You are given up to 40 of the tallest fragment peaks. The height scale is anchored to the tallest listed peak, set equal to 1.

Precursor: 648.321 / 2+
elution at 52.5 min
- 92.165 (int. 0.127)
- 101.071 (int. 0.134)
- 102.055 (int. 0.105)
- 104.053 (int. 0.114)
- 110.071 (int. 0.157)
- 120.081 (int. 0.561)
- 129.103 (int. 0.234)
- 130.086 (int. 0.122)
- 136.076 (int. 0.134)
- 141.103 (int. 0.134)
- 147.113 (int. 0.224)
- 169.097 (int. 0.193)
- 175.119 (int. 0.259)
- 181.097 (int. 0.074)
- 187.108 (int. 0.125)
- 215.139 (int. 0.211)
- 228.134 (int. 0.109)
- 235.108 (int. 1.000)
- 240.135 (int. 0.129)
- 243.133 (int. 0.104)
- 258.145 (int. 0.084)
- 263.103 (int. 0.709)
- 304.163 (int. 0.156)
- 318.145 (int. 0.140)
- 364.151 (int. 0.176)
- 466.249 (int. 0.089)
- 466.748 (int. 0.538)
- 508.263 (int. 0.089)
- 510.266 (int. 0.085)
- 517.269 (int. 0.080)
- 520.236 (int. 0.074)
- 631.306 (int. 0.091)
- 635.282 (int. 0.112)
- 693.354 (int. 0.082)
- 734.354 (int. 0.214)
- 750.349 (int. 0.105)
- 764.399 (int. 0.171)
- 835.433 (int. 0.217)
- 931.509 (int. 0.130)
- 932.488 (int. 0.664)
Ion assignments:
- y1+ +K, 147.113
- y6+, 693.354
- y7+ +A, 764.399
- y8+ +A, 835.433
- y9+ +P, 932.488
- y9++, 466.748
- y10++ +T, 517.269
- b2+ +DF, 263.103
- b3+ +T, 364.151
- y1-H2O+, 129.103
- y1-NH3+, 130.086
- y2-H2O+, 258.145
- y10-H2O++, 508.263
- a2+, 235.108
- internal PA-CO, 141.103
- internal PA, 169.097
- internal PAA, 240.135
- internal PAAQAA, 510.266
- imm. Q, 101.071
- imm. F, 120.081
Possible peptides:
  DFTPAAQAAFQ[Deamidated]K | 55%
  DFTPAAQ[Deamidated]AAFQK | 45%
The peaks do not settle the modification site.
Measured neutral mass: 1294.627 Da

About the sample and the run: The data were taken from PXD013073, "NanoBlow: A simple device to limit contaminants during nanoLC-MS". Sampled organism(s): Mus musculus. The protease here was trypsin. Fragmentation by HCD; spectra measured on Q Exactive.